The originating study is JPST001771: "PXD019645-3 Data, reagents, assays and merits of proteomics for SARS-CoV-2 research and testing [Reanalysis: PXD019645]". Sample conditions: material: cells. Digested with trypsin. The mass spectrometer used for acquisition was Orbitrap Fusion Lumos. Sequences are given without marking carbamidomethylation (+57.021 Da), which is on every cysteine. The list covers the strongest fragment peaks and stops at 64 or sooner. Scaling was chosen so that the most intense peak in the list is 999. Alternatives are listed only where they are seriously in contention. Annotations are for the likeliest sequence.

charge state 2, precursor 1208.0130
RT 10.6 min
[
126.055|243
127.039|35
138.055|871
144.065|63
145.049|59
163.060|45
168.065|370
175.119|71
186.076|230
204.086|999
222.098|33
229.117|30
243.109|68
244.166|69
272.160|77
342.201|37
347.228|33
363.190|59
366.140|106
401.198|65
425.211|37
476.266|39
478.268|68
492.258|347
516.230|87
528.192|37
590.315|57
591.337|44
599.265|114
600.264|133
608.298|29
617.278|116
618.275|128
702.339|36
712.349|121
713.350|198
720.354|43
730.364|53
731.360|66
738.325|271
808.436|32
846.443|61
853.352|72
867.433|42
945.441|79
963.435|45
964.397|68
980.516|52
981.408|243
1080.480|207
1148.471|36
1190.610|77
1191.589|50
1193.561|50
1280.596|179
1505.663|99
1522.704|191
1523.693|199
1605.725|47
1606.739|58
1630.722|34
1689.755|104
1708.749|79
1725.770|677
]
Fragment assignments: {"204.086": "ox HexNAc", "138.055": "ox HexNAc fragment", "1725.770": "Y1", "168.065": "ox HexNAc-2H2O", "492.258": "y4", "738.325": "y6", "981.408": "y8", "186.076": "ox HexNAc-H2O", "1080.480": "y9", "1522.704": "Y0", "1280.596": "y11", "366.140": "ox HexHexNAc", "853.352": "y7", "175.119": "y1", "243.109": "b2", "144.065": "ox HexNAc fragment", "1193.561": "y10", "528.192": "ox Hex2HexNAc", "425.211": "b4-H2O"}
Candidate: N(+892.32)QSLVQDMDSMVR
Est. probability: 0.90
Next best: none found
Mods: an N-glycan of composition HexNAc2Hex3 on N1
Calculated mass: 2414.0088 Da
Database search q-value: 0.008
Observed mass: 2414.011 Da
Order taken from the database: N1-Q2, M8-D9, S10-V12